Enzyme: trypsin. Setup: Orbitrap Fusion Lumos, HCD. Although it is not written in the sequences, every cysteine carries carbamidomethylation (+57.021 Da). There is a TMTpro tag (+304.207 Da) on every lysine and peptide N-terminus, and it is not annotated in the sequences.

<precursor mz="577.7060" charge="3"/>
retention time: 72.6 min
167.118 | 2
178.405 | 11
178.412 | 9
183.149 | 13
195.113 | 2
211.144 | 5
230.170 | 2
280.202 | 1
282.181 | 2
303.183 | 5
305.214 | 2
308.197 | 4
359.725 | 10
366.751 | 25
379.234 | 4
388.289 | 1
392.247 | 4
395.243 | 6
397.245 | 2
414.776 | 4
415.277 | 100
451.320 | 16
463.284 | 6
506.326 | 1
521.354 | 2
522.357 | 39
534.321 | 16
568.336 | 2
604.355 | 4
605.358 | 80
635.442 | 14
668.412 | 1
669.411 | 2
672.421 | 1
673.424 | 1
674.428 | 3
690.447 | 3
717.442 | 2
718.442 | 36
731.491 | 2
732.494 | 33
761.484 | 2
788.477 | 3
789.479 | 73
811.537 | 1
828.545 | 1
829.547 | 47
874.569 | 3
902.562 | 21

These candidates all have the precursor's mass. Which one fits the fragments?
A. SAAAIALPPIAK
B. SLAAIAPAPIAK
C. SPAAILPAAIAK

Best fit: A
Count of matched b and y ions: 14 for A, 6 for B and 5 for C.

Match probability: 99%
Peak annotations:
y1 +K 451.32
y2 +A 522.36
y3 +I 635.44
y4 +P 732.49
y4++ 366.75
y5 +P 829.55
y5++ 415.28
b1 +S 392.25
b2 +A 463.28
b3 +A 534.32
b4 +A 605.36
b5 +I 718.44
b6 +A 789.48
b7 +L 902.56
a3 506.33
a5 690.45
a6 761.48
a7 874.57
internal PP-CO 167.12
internal LP-CO 183.15
internal PP 195.11
internal LP 211.14
internal ALP 282.18
internal LPP 308.20
internal ALPP 379.23
intact tag 305.21